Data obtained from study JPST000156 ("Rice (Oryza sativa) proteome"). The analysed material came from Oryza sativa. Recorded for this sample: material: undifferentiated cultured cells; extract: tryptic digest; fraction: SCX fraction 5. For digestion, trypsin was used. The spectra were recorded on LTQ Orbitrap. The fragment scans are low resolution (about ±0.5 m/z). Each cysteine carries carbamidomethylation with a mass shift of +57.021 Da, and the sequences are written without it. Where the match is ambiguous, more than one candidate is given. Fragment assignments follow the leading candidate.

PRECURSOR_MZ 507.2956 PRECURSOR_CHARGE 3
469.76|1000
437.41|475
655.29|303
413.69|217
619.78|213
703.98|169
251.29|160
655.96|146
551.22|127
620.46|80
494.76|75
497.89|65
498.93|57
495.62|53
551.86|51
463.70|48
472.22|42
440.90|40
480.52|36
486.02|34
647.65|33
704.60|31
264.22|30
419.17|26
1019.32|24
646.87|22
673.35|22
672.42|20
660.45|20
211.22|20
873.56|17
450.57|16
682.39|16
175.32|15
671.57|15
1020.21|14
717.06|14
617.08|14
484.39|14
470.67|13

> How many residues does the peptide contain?
The peptide is 14 residues long.

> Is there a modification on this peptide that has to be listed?
None.

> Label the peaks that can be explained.
251.29 y4++ | 873.56 y8+ | 494.76 y9++ | 551.22 y10++ | 619.78 y11++ | 413.69 y11+++ | 655.29 y12++ | 703.98 y13++ | 469.76 y13+++ | 211.22 b2+ | 419.17 b4+ | 1019.32 b10+ | 673.35 b13++ | 264.22 b3-H2O+ | 437.41 y8++ or y12+++ | 1020.21 b10+ isotope

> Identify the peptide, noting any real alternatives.
1) LPAHIDTGVDGLRR - high